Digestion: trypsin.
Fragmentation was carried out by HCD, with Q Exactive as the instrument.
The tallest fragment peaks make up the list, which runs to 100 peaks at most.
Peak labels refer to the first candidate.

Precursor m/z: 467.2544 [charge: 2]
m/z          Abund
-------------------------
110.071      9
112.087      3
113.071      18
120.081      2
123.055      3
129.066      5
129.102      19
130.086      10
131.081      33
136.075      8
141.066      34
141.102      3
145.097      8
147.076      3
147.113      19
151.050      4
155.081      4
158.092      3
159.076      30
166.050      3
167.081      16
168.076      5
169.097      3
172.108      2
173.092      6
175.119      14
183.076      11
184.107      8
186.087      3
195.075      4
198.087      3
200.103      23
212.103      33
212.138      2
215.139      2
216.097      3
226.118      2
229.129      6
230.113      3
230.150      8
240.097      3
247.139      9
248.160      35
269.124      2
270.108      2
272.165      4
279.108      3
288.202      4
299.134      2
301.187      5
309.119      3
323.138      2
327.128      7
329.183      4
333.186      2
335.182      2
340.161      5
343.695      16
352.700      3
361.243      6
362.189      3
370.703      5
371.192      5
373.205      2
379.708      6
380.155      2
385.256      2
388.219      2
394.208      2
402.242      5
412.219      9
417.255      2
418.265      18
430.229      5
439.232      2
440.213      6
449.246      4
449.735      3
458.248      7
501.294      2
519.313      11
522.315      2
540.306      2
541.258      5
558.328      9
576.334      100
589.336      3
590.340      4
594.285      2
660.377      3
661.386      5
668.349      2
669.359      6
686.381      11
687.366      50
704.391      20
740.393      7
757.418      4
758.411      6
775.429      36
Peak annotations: y1-H2O (129.102), y1-NH3 (130.086), a2 (131.081), b2-H2O (141.066), TA-CO internal (145.097), y1 (147.113), TA-H2O internal (155.081), QG-CO internal (158.092), b2 (159.076), AQ-CO internal (172.108), TA internal (173.092), QG internal (186.087), GTG-H2O internal (198.087), AQ internal (200.103), b3-H2O (212.103), LT internal (215.139), GTG internal (216.097), b3 (230.113), y2-H2O (230.150), y2 (248.160), GTGL internal (329.183), b4-H2O (340.161), y7-H2O 2+ (343.695), y7 2+ (352.700), y3 (361.243), TGLT internal (373.205), y8-NH3 2+ (379.708), y8 2+ (388.219), y4 (418.265), y9-NH3 2+ (430.229), precursor-H2O 2+ (458.248), y5 (519.313), y6-H2O (558.328), y6 (576.334), y7-H2O (686.381), y7-NH3 (687.366), y7 (704.391), y8-H2O (757.418), y8 (775.429)
Proposed peptides:
* GTAQGTGLTK - 99%
Calculated monoisotopic mass: 932.4927 Da
Error: +1.6 ppm
Explained intensity: 68%
Bonds covered: 8 of 9
Precursor neutral mass: 932.494 Da